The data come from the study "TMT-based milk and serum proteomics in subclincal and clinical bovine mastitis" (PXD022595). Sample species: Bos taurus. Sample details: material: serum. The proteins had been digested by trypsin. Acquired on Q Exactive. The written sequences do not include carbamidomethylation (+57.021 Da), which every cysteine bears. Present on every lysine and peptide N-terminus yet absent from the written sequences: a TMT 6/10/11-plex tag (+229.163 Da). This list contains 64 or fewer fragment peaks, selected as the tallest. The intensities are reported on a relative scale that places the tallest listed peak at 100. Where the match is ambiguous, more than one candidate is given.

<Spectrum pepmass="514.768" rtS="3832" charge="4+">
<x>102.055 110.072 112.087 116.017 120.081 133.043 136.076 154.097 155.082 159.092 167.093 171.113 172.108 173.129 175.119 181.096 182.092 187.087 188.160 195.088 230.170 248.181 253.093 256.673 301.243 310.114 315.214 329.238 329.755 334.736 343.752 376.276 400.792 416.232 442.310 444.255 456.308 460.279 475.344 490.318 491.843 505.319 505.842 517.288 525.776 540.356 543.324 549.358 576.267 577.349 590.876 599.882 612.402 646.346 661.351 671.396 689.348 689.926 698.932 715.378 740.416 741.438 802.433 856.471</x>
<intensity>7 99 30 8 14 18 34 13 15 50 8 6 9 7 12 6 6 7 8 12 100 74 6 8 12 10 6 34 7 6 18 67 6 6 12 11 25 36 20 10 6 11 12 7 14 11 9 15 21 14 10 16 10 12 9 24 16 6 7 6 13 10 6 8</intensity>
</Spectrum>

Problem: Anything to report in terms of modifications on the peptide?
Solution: Modifications to report: none.

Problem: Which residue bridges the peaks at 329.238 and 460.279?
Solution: The match is methionine (M): gap 131.041, residue mass 131.040.

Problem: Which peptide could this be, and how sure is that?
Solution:
1) VMWCTVGHDEHVK, confident

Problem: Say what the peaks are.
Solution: 230.170 -> intact tag, 110.072 -> imm(H), 376.276 -> y1, 159.092 -> imm(W), 460.279 -> b2, 329.238 -> b1, 475.344 -> y2, 133.043 -> imm(C(cam)), 525.776 -> y7(2+), 301.243 -> a1, 612.402 -> y3, 310.114 -> int. GHD, 741.438 -> y4, 856.471 -> y5, 102.055 -> imm(E)

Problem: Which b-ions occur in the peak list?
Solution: b1 and b2.

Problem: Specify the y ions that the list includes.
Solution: y1, y2, y3, y4, y5 and y7.

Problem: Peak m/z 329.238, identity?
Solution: Peak m/z 329.238 -> b1: the first residue (V), charge 1+.

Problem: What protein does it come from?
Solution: Inhibitor of carbonic anhydrase (INHCA, A0A3Q1MUV9), residues 363 to 375.